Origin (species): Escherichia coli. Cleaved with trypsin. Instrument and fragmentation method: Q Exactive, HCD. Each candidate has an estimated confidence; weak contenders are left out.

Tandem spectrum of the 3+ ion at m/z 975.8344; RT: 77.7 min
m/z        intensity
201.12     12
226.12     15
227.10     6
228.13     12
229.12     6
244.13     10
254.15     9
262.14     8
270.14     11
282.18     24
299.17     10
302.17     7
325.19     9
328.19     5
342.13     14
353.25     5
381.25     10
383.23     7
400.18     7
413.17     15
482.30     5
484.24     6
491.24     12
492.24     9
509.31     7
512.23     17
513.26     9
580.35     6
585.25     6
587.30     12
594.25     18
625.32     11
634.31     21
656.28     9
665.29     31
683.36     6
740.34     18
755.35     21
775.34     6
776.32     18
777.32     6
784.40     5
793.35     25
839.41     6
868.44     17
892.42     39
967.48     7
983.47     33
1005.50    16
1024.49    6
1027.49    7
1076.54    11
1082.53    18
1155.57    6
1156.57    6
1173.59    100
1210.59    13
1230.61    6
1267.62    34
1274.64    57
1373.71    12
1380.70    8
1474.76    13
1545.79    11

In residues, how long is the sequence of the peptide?
Residue count: 28.

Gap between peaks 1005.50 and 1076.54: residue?
Difference 71.04, in line with alanine (A) (residue mass 71.04).

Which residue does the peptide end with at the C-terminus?
K (lysine).

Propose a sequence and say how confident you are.
DKPEDAVLDVQGIATVTPAIVQACTQDK (prob. 0.99)

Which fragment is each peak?
201.12 is int TV; 226.12 is b2-H2O; 227.10 is b2-NH3; 228.13 is int VQ; 229.12 is int LD; 244.13 is b2; 262.14 is y2; 270.14 is int TPA; 282.18 is int PAI; 299.17 is int QGI; 302.17 is int TVT; 328.19 is int VLD; 342.13 is int PED; 381.25 is int PAIV; 383.23 is int TPAI; 400.18 is int DVQG; 413.17 is int PEDA; 491.24 is y4; 492.24 is b9++; 509.31 is int PAIVQ; 512.23 is int PEDAV; 580.35 is int PAIVQA; 585.25 is b5; 587.30 is y11++; 594.25 is y5; 625.32 is int PEDAVL; 634.31 is b12++; 656.28 is b6; 665.29 is y6; 755.35 is b7; 775.34 is y7-H2O; 776.32 is y7-NH3; 793.35 is y7; 868.44 is b8; 892.42 is y8; 983.47 is b9; 1005.50 is y9; 1076.54 is y10; 1082.53 is b10; 1156.57 is y11-NH3; 1173.59 is y11; 1210.59 is b11; 1267.62 is b12; 1274.64 is y12; 1373.71 is y13; 1380.70 is b13; 1474.76 is y14; 1545.79 is y15

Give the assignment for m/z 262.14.
m/z 262.14 = y2; the last 2 residues (DK), charge 1+.

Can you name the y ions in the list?
y2, y4, y5, y6, y7, y8, y9, y10, y11, y12, y13, y14 and y15.

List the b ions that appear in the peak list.
b2, b5, b6, b7, b8, b9, b10, b11, b12 and b13.

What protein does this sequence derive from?
Acid stress chaperone HdeA (hdeA, P0AET0), residues 64 to 91.